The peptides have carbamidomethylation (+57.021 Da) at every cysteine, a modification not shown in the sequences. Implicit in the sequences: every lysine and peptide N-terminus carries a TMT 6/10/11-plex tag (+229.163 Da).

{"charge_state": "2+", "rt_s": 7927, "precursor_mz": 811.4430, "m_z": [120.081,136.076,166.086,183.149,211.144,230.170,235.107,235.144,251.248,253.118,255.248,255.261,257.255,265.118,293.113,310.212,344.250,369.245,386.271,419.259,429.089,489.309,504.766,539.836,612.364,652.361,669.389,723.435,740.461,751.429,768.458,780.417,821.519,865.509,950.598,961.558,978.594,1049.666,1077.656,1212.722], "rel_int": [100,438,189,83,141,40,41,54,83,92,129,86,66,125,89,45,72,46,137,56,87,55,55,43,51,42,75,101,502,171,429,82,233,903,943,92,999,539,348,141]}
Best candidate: RPEGVPLVYESF
Estimated confidence: high, 99%
PTMs: only the fixed ones | Chemical formula: C73[13C]4H117N16[15N]O21 | Calculated mass: 1620.8714 Da | Precursor mass error: -0.0 ppm | Share of listed intensity explained: 83% | Bonds covered: 9 of 11 | Order not fixed by the main ion series: P2-E3, Y9-E10
Peak annotations: 166.086 = y1; 253.118 = y2; 386.271 = b1; 612.364 = b3; 669.389 = b4; 768.458 = b5; 865.509 = b6; 978.594 = b7; 1077.656 = b8; 235.107 = y2-18; 652.361 = b4-17; 751.429 = b5-17; 961.558 = b7-17; 740.461 = a5; 950.598 = a7; 1049.666 = a8; 183.149 = int. PL-28; 211.144 = int. PL; 265.118 = int. YE-28; 293.113 = int. YE; 310.212 = int. VPL; 120.081 = Imm-F; 136.076 = Imm-Y; 230.170 = whole tag

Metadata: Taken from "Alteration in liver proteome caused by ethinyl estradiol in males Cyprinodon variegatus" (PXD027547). organism=Cyprinodon variegatus. Recorded for this sample: run type: fraction series; material: liver; sex: male; TMT mix: 5 ethinyl estradiol 100 ng/L pools and 5 solvent control (DMSO) pools; time: 7 days exposure. Cleavage enzyme: trypsin. The spectra were recorded on LTQ Orbitrap Elite.